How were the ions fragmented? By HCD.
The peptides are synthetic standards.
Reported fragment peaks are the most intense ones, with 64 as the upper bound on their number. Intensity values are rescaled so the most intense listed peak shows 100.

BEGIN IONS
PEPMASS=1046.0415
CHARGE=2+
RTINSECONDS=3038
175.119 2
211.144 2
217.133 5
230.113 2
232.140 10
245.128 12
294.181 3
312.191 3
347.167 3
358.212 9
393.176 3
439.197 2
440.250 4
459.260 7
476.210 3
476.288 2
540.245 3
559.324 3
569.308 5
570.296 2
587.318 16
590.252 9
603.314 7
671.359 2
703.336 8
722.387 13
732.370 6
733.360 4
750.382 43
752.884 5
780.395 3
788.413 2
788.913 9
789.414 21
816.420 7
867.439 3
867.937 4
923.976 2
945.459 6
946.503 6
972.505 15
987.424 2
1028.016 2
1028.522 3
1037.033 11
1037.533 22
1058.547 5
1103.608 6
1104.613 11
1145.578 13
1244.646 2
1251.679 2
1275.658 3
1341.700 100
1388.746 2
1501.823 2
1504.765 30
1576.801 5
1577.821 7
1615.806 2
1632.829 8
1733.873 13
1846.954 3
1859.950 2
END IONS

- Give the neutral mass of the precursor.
  The value is 2090.068 Da, the product of (m/z − 1.00728) and 2.

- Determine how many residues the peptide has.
  Number of residues: 18.

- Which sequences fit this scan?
  FPITQYPVSLEIINEDGR - firm, 99%

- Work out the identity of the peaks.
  {"175.12": "y1", "211.14": "int(PI)", "217.13": "a2", "230.11": "int(TQ)", "232.14": "y2", "245.13": "b2", "294.18": "int(PIT-H2O)", "312.19": "int(PIT)", "347.17": "y3", "358.21": "b3", "393.18": "int(TQY)", "440.25": "int(PITQ)", "459.26": "b4", "476.21": "y4", "559.32": "a5", "569.31": "b5-H2O", "570.30": "b5-NH3", "587.32": "b5", "590.25": "y5", "603.31": "int(PITQY)", "671.36": "y12++", "703.34": "y6", "722.39": "a6", "732.37": "b6-H2O", "733.36": "b6-NH3", "750.38": "b6", "752.88": "y13++", "816.42": "y7", "867.44": "y15++", "867.94": "y15++ isotope", "923.98": "y16++", "945.46": "y8", "946.50": "b8", "972.51": "y17++", "1037.03": "prec-H2O++", "1037.53": "prec-NH3++", "1058.55": "y9", "1145.58": "y10", "1244.65": "y11", "1275.66": "b11", "1341.70": "y12", "1388.75": "b12", "1501.82": "b13", "1504.77": "y13", "1615.81": "y14-NH3", "1632.83": "y14", "1733.87": "y15", "1846.95": "y16", "1859.95": "b16"}

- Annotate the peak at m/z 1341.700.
  mz=1341.700; ion=y12; description=the last 12 residues (PVSLEIINEDGR), charge 1+

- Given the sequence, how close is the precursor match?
  m/z (calc) = 1046.0415; error = 0.0 ppm.

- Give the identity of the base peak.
  The signal at m/z 1341.700 corresponds to y12, namely the last 12 residues (PVSLEIINEDGR), charge 1+.